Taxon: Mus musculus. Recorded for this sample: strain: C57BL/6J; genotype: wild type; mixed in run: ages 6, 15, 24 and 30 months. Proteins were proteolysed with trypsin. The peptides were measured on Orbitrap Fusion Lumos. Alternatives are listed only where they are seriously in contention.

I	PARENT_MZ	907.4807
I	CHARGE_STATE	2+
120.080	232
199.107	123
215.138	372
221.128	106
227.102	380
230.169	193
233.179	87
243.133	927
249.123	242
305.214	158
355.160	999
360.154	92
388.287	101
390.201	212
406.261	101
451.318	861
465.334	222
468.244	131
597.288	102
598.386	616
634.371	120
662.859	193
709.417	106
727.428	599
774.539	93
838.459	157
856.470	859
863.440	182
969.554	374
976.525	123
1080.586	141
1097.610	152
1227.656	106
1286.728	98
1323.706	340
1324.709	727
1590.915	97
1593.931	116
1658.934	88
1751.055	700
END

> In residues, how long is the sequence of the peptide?
Residue count: 12.

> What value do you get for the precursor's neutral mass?
1812.947 Da, where the mass equals 2 times (m/z − 1.00728).

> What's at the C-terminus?
Lysine, K.

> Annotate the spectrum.
451.318	y1
598.386	y2
727.428	y3
856.470	y4
969.554	y5
1097.610	y6
1323.706	y8
243.133	b2
390.201	b3
709.417	y3-18
838.459	y4-18
1080.586	y6-17
215.138	a2
199.107	int. TP
221.128	int. FT-28
227.102	int. PE
249.123	int. FT
355.160	int. PEQ
468.244	int. PEQI
597.288	int. PEQIE
120.080	immonium F
305.214	tag ion

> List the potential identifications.
IEFTPEQIEEFK[TMTpro] (prob. 99%)

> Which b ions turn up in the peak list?
b2 and b3.